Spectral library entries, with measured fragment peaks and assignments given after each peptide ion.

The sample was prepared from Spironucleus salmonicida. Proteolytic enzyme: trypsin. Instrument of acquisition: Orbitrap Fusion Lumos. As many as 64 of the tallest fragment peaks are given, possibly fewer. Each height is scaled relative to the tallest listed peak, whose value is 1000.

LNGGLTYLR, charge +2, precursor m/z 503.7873
122.081:28
131.117:38
136.075:29 = imm Y
141.101:13
158.092:12 = y1-17
172.071:47 = int NG
173.128:61
175.118:167 = y1
183.112:175
194.080:32
200.138:62 = a2
211.107:152 = b2-17
228.133:152 = b2
229.092:49 = int NGG
265.117:31 = int TY
271.175:53 = y2-17
285.154:42 = b3
288.202:81 = y2
297.154:104
299.060:28
324.165:14 = b4-18
325.149:140 = b4-17
329.181:11 = int GGLT
342.175:14 = b4
393.211:38
408.185:26
410.238:73
421.212:53
434.238:50 = y3-17
451.264:217 = y3
486.266:49
494.781:25 = p-18^2
508.286:15
534.301:12 = y4-18
535.285:16 = y4-17
552.311:677 = y4
665.395:230 = y5
686.379:99
722.416:223 = y6
761.426:14 = y7-18
762.414:16 = y7-17
779.437:1000 = y7
789.421:42
858.441:178
875.471:16 = y8-18
876.454:271 = y8-17
893.479:477 = y8
904.451:40
971.009:14
971.096:10
Estimated probability: 0.99

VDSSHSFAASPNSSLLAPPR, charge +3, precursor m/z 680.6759
122.081:44
129.102:44
136.075:37
137.165:34
175.119:84 = y1
212.103:174 = int PN
239.094:94
272.171:61 = y2
299.062:53
299.134:96 = int SPN
333.001:55
352.197:110 = y3-17
368.155:59
369.224:773 = y3
387.132:245
397.208:68
409.706:55
440.261:851 = y4
493.281:54
493.676:59
526.297:93 = y10^2
526.438:176
539.783:218
544.688:233
553.344:1000 = y5
582.223:87
592.826:160
594.648:367
599.236:200
612.728:681
619.994:284
620.049:183
620.697:197
631.832:198
639.609:243
640.570:195
666.426:250 = y6
685.005:143
728.855:192
753.460:280 = y7
760.321:65 = b7
831.362:241 = b8
840.492:274 = y8
884.386:72 = b9-18
902.398:385 = b9
949.468:164
954.536:105 = y9
966.991:91
971.425:326 = b10-18
989.432:411 = b10
1051.589:85 = y10
1146.998:70
1561.907:86
1562.312:78
Estimated probability: 0.99

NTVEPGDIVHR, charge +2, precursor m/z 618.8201
143.639:16
167.284:18
171.075:22
175.118:85 = y1
188.102:82 = a2
198.087:37 = b2-18
201.123:26 = int TV
216.097:149 = b2
269.159:27
270.144:25
297.155:117 = b3-18
300.208:25
312.176:27 = y2
315.165:36 = b3
397.218:133 = y7^2
411.247:37 = y3
426.196:27 = b4-18
430.218:36
444.207:35 = b4
452.734:40 = y8-18^2
496.265:35
496.296:24
519.408:146
524.327:128 = y4
538.815:140
556.450:89
556.669:125
557.770:146
574.757:38
582.763:40
696.378:77 = y6
696.684:28
793.429:1000 = y7
904.458:37 = y8-18
922.469:284 = y8
972.659:67
972.749:37
1021.539:161 = y9
1022.547:162 = y9+i
1151.451:33
Estimated probability: 0.99